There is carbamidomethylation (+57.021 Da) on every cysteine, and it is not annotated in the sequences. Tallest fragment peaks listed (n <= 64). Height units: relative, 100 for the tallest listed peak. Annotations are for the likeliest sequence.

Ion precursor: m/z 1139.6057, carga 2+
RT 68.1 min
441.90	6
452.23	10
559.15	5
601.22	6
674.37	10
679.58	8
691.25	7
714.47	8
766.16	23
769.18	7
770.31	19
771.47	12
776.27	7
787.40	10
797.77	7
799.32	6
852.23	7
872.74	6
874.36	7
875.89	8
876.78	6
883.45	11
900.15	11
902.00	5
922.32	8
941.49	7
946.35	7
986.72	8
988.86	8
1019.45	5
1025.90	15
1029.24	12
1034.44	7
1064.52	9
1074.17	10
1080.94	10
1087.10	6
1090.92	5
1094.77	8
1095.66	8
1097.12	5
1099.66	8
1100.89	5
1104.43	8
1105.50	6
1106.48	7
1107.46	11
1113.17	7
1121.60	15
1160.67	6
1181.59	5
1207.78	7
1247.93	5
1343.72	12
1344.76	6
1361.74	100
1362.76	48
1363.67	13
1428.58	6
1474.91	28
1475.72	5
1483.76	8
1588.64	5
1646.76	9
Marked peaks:
452.23  y4+
679.58  y6+ +KV
1094.77  y11+
1207.78  y12+ +L
1361.74  y14+ +PG
1474.91  y15+ +I
691.25  b6+
1343.72  y14-H2O+
1074.17  y21-H2O++
674.37  b6-NH3+
787.40  b7-NH3+
986.72  a9+
1362.76  y14+ M+1
1475.72  y15+ M+1
Peptide call: LNENGYIIPGLGDAGDKVFGTK
Chance of being right: 0.90
Mods: none
Molecular formula: C102H160N26O33
Theoretical neutral mass: 2277.1641 Da
Matched intensity: 40%
Bond coverage: 7 of 21
Neutral mass: 2277.197 Da
Residues whose order the peaks leave open: L1-Y6, P9-G10, G12-D16, K17-V18, F19-K22

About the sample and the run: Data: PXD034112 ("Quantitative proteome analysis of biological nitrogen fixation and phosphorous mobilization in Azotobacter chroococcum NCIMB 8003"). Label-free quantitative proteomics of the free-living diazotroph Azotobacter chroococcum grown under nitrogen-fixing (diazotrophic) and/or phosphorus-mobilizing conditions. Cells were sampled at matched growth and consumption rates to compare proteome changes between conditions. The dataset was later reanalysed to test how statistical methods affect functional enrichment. Sample details: organism: Azotobacter chroococcum; strain: NCIMB 8003; material: cells. Enzyme: trypsin. Note that the data were acquired on Orbitrap Fusion with CID fragmentation. Fragment masses are of low resolution, good to about 0.5 m/z.